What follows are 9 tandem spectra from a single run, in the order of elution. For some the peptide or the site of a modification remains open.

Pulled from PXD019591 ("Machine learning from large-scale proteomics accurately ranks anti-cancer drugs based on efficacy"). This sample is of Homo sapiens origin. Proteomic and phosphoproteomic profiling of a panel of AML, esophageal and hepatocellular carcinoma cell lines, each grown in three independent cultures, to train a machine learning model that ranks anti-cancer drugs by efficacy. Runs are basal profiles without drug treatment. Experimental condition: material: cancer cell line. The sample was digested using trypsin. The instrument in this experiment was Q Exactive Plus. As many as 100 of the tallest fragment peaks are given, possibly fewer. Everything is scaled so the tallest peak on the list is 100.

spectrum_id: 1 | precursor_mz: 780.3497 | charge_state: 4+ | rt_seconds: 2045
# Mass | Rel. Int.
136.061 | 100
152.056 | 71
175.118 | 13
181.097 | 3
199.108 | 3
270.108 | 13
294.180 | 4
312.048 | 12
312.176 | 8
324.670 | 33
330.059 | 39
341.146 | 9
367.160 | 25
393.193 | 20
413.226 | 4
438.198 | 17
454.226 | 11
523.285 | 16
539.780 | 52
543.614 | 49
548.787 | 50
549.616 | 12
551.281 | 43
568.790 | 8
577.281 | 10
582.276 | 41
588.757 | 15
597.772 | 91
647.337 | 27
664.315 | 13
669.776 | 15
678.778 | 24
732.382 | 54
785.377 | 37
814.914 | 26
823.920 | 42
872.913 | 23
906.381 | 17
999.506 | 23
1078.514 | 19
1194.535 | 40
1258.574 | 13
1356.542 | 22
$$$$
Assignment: NSQKHS[+79.9663]PTSEPTPPGDALPPVSS[+79.9663]PHTHR, probability 40% or NS[+79.9663]QKHSPTSEPTPPGDALPPVSS[+79.9663]PHTHR, probability 10% or NSQKHS[+79.9663]PTSEPTPPGDALPPVS[+79.9663]SPHTHR, probability 10% or NSQKHSPTS[+79.9663]EPTPPGDALPPVSS[+79.9663]PHTHR, probability 10% or something unlisted, probability 30%
What each peak is (best match):
y10²⁺	597.772
y10-H3PO4²⁺	548.787
int(PPGDAL)	551.281
y16-H3PO4²⁺	823.920
y16³⁺	582.276
y10	1194.535
y5	647.337
int(PPGD)	367.160
b12-H2O²⁺	678.778
y16²⁺	872.913
y9-H3PO4	999.506
b12-H2O	1356.542
int(PPGDA)	438.198
b17²⁺	906.381
int(PGD)	270.108
b6-H3PO4	664.315
y1	175.118
int(PGDAL)	454.226
b5-H2O	577.281
int(PGDA)	341.146
y2	312.176
y3	413.226
int(PPV)	294.180

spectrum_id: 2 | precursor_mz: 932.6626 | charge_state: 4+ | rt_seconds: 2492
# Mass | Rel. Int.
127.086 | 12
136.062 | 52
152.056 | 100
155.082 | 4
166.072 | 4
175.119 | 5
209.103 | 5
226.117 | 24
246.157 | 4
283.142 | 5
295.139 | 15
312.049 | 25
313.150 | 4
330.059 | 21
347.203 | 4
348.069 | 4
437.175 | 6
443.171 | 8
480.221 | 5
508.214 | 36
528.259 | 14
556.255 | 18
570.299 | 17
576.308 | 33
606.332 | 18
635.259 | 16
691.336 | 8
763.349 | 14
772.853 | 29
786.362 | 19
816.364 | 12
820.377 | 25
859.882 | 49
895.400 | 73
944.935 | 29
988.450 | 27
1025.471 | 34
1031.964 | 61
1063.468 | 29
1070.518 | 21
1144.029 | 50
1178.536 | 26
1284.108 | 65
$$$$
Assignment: GPQC[+57.0215]LPSDHAPLS[+79.9663]PQSSVASSGSGGSEHLEDQTTAR, probability 95%
What each peak is:
y18²⁺	895.400
y26-H3PO4²⁺	1284.108
y21²⁺	1031.964
b24-H3PO4²⁺	1144.029
y17²⁺	859.882
int(PSDHA)	508.214
y5	576.308
y15²⁺	772.853
b10	1063.468
y19²⁺	944.935
y20²⁺	988.450
y7	820.377
int(PQ)	226.117
y9	1070.518
b5	556.255
int(PQS-H2O)	295.139
a5	528.259
y23³⁺	763.349
y16²⁺	816.364
a2	127.086
y6	691.336
b4	443.171
int(PSDH)	437.175
b3	283.142
y1	175.119
int(HA)	209.103
int(PQS)	313.150
b2	155.082
y2	246.157
y3	347.203

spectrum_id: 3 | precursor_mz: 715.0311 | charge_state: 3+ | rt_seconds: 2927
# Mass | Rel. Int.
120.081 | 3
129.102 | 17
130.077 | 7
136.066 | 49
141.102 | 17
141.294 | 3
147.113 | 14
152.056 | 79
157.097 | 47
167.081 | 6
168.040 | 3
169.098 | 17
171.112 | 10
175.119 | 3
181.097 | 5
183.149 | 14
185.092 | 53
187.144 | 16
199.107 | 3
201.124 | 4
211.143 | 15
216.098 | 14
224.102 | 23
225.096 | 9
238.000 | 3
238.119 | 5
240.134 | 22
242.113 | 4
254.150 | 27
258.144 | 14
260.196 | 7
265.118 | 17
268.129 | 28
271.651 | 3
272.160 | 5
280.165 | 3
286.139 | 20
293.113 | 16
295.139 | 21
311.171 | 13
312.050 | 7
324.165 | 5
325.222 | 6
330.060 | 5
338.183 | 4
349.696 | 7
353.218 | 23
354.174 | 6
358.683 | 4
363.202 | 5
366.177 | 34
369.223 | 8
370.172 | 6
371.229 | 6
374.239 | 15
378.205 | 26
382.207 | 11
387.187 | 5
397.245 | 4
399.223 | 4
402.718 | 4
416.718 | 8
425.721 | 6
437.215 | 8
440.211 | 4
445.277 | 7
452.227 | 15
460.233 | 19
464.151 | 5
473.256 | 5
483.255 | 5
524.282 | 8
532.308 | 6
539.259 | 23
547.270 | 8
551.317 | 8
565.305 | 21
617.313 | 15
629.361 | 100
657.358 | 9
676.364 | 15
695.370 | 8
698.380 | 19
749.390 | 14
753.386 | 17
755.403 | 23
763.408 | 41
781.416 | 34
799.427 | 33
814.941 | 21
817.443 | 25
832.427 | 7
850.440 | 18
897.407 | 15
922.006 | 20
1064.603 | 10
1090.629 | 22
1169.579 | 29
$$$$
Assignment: SPTLSQVHSPLVTS[+79.9663]PSANLK, probability 80% or SPTLSQVHS[+79.9663]PLVTSPSANLK, probability 15%
What each peak is (best match):
y6	629.361
b2	185.092
a2	157.097
y8-H3PO4	799.427
b3-H2O	268.129
b11-H2O²⁺	565.305
b3	286.139
b9-H2O²⁺	460.233
y7-H3PO4	698.380
b8	850.440
y1-H2O	129.102
y3	374.239
int(SQVH)	452.227
y8	897.407
y1	147.113
a3	258.144
b8-H2O²⁺	416.718
b7-H2O	695.370
y4	445.277
y7-H3PO4²⁺	349.696
b8-H2O	832.427
y2	260.196
int(PSAN)	370.172
y5	532.308
b8²⁺	425.721
b2-H2O	167.081
a4	371.229
int(VHS)	324.165
int(PSANL)	483.255
b4	399.223
int(SPLV)	397.245

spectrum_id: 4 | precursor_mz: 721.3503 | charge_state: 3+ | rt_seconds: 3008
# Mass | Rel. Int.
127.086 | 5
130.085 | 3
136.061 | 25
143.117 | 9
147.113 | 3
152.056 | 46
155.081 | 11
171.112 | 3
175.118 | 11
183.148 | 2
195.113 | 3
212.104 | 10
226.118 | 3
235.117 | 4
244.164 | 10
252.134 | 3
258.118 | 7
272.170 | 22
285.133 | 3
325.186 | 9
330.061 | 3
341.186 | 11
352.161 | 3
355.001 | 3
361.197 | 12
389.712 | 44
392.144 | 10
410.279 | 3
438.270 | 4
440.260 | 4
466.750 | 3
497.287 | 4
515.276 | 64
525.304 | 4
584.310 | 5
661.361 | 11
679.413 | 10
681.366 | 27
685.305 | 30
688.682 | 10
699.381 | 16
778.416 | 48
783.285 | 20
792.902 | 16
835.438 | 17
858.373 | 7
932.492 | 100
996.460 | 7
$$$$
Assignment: LPNLSS[+79.9663]PSAEGPPGPPSGPAPR, probability 85% or LPNLSSPS[+79.9663]AEGPPGPPSGPAPR, probability 10%
What each peak is (best match):
y10	932.492
y11²⁺	515.276
y8	778.416
y8²⁺	389.712
y7	681.366
y2	272.170
y9	835.438
y7²⁺	341.186
y1	175.118
int(GP)	155.081
int(PN)	212.104
p-H3PO4³⁺	688.682
b3	325.186
b8-H2O	858.373
int(GP-CO)	127.086
y6	584.310
y4	440.260
b5	525.304
b4	438.270
y10²⁺	466.750
int(PP)	195.113
int(GPP)	252.134
int(GPA)	226.118
a2	183.148

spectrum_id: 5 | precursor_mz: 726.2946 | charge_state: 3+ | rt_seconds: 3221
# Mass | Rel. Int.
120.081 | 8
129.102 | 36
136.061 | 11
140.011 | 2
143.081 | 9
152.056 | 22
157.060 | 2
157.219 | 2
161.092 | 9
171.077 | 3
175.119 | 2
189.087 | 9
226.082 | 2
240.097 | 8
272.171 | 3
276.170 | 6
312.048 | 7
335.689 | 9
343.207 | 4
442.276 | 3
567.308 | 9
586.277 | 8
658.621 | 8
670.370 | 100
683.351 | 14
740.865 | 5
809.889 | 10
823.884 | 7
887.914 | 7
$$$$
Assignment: STS[+79.9663]S[+79.9663]SSDTMSTFKPMVAPR, probability 20% or STSS[+79.9663]S[+79.9663]SDTMSTFKPMVAPR, probability 15% or STS[+79.9663]SS[+79.9663]SDTMSTFKPMVAPR, probability 15% or STSS[+79.9663]SS[+79.9663]DTMSTFKPMVAPR, probability 10% or something unlisted, probability 40%
What each peak is (best match):
y6	670.370
y12²⁺	683.351
y10²⁺	567.308
a2	161.092
b2	189.087
y6²⁺	335.689
immonium F	120.081
int(FK)	276.170
y13²⁺	740.865
y3	343.207
b2-H2O	171.077
y4	442.276
y2	272.171
y1	175.119

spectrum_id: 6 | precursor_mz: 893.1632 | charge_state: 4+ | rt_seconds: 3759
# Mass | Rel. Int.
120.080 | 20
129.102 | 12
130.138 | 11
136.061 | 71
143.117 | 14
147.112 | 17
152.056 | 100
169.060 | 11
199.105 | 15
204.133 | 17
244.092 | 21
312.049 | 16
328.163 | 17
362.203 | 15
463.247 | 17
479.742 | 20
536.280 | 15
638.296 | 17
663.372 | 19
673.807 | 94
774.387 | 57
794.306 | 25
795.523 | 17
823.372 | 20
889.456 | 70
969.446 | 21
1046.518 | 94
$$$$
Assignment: GISEDSHLESLQDVGQSAAPTFMIS[+79.9663]PETVTGTGK, probability 90%
What each peak is:
y9	889.456
y8-H2O	774.387
immonium F	120.080
y15²⁺	823.372
y10-H3PO4²⁺	479.742
y7	663.372
y1	147.112
y5	463.247
y2	204.133
y4	362.203
y11-H3PO4²⁺	536.280
a2	143.117
y1-H2O	129.102

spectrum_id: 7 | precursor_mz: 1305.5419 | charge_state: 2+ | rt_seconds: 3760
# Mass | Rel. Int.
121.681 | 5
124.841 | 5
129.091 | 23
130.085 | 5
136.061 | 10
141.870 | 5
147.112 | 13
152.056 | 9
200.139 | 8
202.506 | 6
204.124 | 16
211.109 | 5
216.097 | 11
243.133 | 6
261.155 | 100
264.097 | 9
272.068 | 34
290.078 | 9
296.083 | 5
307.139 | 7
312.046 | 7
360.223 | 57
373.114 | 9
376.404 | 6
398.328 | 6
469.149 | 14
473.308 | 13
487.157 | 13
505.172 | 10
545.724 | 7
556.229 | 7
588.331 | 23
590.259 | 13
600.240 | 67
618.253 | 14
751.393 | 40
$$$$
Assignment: EC[+57.0215]TNILEGDESDS[+79.9663]LTDYDIVGGK, probability 45% or EC[+57.0215]TNILEGDESDSLT[+79.9663]DYDIVGGK, probability 25% or EC[+57.0215]TNILEGDES[+79.9663]DSLTDYDIVGGK, probability 20%
What each peak is (best match):
y3	261.155
b5-H2O	600.240
y4	360.223
y7	751.393
b2-H2O	272.068
y6	588.331
b5	618.253
y5	473.308
b4-H2O	487.157
y1	147.112
a5	590.259
int(TN)	216.097
b4	505.172
b2	290.078
b3-H2O	373.114
int(LE)	243.133
y1-NH3	130.085

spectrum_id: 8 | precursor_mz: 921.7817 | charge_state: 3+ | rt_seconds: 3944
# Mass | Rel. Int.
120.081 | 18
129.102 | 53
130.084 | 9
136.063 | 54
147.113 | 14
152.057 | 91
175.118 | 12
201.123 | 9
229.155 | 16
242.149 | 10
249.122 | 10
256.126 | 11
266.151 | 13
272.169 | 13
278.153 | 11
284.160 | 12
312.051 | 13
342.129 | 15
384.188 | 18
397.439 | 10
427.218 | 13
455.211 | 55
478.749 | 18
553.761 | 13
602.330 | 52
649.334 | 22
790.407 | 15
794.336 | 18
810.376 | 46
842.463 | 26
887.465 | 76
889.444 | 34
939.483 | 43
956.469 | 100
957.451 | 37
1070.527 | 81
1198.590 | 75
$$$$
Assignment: [-17.0265]-QTELFAHFIQPSAQKS[+79.9663]PTSPLNMK, probability 95% or [-17.0265]-QTELFAHFIQPS[+79.9663]AQKSPTSPLNMK, probability 5%
What each peak is (best match):
b9	1070.527
y8	887.465
b10	1198.590
b4	455.211
y1-H2O	129.102
y5	602.330
b7	810.376
b8	957.451
int(QPSA)	384.188
y9-H3PO4²⁺	478.749
immonium F	120.081
b3	342.129
y7	790.407
y1	147.113
a4	427.218
y2	278.153
int(IQ)	242.149
y1-NH3	130.084

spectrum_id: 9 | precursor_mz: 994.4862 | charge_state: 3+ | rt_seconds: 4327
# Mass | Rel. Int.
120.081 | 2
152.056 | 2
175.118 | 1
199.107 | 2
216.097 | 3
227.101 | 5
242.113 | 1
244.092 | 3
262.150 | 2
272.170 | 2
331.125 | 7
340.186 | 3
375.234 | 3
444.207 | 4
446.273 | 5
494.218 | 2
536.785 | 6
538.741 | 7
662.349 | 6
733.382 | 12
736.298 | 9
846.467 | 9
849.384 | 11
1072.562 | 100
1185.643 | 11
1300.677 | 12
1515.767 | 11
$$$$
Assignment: TRS[+79.9663]PDVISSASTALSQDIPEIASEALSR, probability 80% or T[+79.9663]RSPDVISSASTALSQDIPEIASEALSR, probability 10%
What each peak is (best match):
y10	1072.562
y7	733.382
y12	1300.677
b7	849.384
y11	1185.643
y14	1515.767
y8	846.467
b6	736.298
int(SQD)	331.125
b10-H2O²⁺	538.741
y6	662.349
y10²⁺	536.785
int(PE)	227.101
y4	446.273
int(LSQD)	444.207
int(IPE)	340.186
int(SQ)	216.097
y3	375.234
int(QD)	244.092
y2	262.150
int(PE-CO)	199.107
y1	175.118